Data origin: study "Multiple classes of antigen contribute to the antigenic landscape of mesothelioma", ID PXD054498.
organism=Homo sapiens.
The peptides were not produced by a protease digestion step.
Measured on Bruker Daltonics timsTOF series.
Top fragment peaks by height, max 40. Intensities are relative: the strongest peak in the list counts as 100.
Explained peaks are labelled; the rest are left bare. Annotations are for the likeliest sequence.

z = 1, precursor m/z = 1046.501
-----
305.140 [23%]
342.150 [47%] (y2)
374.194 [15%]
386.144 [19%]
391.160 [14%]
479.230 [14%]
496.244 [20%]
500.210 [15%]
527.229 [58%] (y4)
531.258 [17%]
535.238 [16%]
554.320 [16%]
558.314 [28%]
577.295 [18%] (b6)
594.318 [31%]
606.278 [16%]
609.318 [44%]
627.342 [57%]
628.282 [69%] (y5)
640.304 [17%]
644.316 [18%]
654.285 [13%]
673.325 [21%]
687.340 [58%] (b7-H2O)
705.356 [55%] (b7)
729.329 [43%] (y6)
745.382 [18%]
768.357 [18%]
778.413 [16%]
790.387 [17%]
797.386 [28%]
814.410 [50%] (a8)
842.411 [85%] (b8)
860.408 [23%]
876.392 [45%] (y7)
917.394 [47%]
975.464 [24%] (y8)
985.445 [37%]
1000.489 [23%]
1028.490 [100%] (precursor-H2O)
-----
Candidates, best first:
1. AVFTTGQHW	99%
Modified residues: none | Elemental formula: C49H67N13O13 | Explained intensity: 50% | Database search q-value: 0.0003 | Protein: Aquaporin-3 (AQP3, Q92482) | Position in protein: 234-242